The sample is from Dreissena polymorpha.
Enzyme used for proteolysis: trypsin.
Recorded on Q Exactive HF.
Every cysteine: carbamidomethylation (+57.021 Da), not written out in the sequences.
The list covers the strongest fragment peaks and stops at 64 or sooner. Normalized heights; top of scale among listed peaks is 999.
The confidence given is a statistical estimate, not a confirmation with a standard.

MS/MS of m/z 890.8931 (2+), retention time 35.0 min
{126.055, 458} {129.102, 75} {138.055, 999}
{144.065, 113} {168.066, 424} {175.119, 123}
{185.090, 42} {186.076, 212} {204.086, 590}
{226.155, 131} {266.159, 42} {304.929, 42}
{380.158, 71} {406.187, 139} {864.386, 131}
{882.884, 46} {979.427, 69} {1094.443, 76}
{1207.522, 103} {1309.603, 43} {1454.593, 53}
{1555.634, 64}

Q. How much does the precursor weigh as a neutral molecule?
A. It is 1779.772 Da, since (m/z − 1.00728) × 2 gives that value.

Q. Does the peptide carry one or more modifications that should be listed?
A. No.

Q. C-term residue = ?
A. Arginine, written R.

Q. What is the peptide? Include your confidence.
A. KPTSCIDDETLDCAR
Confidence: very strong, 99%
Not ruled out: none

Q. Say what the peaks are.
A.
* 175.119 = y_1
* 406.187 = y_3
* 864.386 = y_7
* 979.427 = y_8
* 1094.443 = y_9
* 1207.522 = y_10
* 1454.593 = y_12
* 1555.634 = y_13
* 226.155 = b_2

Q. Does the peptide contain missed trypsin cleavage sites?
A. No missed cleavages.

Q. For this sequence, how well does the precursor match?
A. With a calculated m/z of 890.8957, the error comes to -2.9 ppm.

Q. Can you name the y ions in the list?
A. y1, y3, y7, y8, y9, y10, y12 and y13.